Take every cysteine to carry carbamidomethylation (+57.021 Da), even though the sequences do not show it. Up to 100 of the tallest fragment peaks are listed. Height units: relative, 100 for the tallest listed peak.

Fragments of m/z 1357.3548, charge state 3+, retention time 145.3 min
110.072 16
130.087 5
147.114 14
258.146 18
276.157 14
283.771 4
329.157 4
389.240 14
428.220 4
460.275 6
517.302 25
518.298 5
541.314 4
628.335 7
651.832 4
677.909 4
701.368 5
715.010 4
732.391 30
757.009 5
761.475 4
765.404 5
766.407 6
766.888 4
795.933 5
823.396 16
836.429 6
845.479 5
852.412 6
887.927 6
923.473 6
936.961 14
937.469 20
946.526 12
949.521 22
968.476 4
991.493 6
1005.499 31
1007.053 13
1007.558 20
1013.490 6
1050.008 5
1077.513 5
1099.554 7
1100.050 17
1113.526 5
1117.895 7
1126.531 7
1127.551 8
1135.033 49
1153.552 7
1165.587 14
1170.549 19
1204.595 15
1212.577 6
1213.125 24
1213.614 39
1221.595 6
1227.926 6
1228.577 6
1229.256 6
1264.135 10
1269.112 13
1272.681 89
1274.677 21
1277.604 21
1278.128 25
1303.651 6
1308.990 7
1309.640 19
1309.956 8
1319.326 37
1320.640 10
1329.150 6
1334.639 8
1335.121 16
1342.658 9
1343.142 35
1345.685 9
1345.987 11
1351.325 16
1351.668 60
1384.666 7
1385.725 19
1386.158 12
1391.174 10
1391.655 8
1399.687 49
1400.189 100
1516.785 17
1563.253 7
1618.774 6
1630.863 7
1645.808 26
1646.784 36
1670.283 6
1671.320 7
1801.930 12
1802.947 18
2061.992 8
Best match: DGRVISHAISEHVEDAGVHSGDATLMLPTQTISQGAIEK
P(correct): 0.99
Not ruled out: none in contention
Mods: none; Elemental formula: C172H281N51O61S; Theoretical neutral mass: 4069.0175 Da; Observed mass: 4069.043 Da; Order taken from the database: D1-R3, S10-E11, E14-D15, A16-V18, S20-G21, T24-L25, P28-Q30, S33-Q34
Peak identities: imm. H (110.07), y1-17 (130.09), y1 (147.11), y2-18 (258.15), y2 (276.16), b3 (329.16), y3 (389.24), b4 (428.22), y4 (460.28), y5 (517.30), b5 (541.31), b6 (628.34), b12^2 (651.83), b13^2 (701.37), y7 (732.39), b7 (765.40), b15^2 (823.40), b8 (836.43), y8 (845.48), b18^2 (936.96), b18^2+i (937.47), y9 (946.53), b9 (949.52), b19^2 (1005.50), b21^2 (1077.51), y21^2 (1099.55), y21^2+i (1100.05), b22-17^2 (1126.53), b22^2 (1135.03), b11 (1165.59), b23^2 (1170.55), y24-17^2 (1204.60), b24-17^2 (1212.58), y24^2 (1213.13), b25-17^2 (1269.11), y12 (1272.68), b25^2 (1277.60), b26-17^2 (1334.64), b26^2 (1343.14), p-18^3 (1351.33), p-17^3 (1351.67), y27^2 (1384.67), b27-17^2 (1391.17), b27^2 (1399.69), b27^2+i (1400.19), y14 (1516.79), b15 (1645.81)

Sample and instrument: The material is from Homo sapiens. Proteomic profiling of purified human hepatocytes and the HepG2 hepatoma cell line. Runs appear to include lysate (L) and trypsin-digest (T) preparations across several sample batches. The sample: method: Q Exactive, LC-MS/MS. The proteins were cleaved with trypsin. Peptides were fragmented with HCD.